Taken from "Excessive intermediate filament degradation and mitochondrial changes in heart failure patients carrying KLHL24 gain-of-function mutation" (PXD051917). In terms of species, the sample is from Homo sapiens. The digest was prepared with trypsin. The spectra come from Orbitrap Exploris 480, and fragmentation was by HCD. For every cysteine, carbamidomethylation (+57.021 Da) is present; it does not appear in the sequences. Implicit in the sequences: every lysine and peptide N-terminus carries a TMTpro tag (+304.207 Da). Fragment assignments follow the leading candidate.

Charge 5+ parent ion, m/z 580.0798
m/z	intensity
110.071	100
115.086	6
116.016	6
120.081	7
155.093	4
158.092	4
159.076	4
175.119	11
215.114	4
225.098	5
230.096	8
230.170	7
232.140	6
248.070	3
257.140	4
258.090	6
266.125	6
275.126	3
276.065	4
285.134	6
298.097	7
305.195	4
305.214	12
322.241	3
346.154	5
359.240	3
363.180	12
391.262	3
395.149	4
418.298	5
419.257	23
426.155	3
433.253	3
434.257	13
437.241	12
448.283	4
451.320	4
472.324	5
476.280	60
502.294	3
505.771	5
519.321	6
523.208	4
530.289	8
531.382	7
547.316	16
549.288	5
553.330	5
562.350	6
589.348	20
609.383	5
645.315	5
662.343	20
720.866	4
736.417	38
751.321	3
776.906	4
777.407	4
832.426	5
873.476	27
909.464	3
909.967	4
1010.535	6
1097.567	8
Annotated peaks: y1 at 175.119; y2 at 232.140; y3 at 363.180; y5 at 589.348; y6 at 736.417; y7 at 873.476; y7^2 at 437.241; y8 at 1010.535; y8^2 at 505.771; y9 at 1097.567; y9^2 at 549.288; y13^2 at 776.906; y15^2 at 909.464; b1 at 419.257; b2 at 476.280; b3 at 547.316; b4 at 662.343; y1-NH3 at 158.092; y2-NH3 at 215.114; y3-NH3 at 346.154; y14-NH3^2 at 832.426; b3-NH3 at 530.289; b4-NH3 at 645.315; a1 at 391.262; a2 at 448.283; a3 at 519.321; int(SH) at 225.098; int(CP-CO) at 230.096; int(DC-CO) at 248.070; int(HF-CO) at 257.140; int(CP) at 258.090; int(HQ) at 266.125; int(HH) at 275.126; int(DC) at 276.065; int(HF) at 285.134; int(CH) at 298.097; int(PCH) at 395.149; int(CHQ) at 426.155; int(PCHQ) at 523.208; int(PCHQLD) at 751.321; imm. H at 110.071; imm. F at 120.081; whole tag at 305.214; y13^2 M+1 at 777.407; y15^2 M+1 at 909.967
Proposed sequence: NGADCPCHQLDNLSHHFLIMGR (high)
Modifications: only the fixed ones
Elemental formula: C116[13C]7H191N37[15N]2O36S3
Monoisotopic mass: 2895.3652 Da
Error: -0.9 ppm
Cleavages seen: 14 of 21
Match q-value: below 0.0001
From protein: Secreted frizzled-related protein 1 (SFRP1, Q8N474)
Residues: 252-273
Protein's organism: Homo sapiens
Residues the ladder does not order: C5-C7, H8-Q9, L10-L13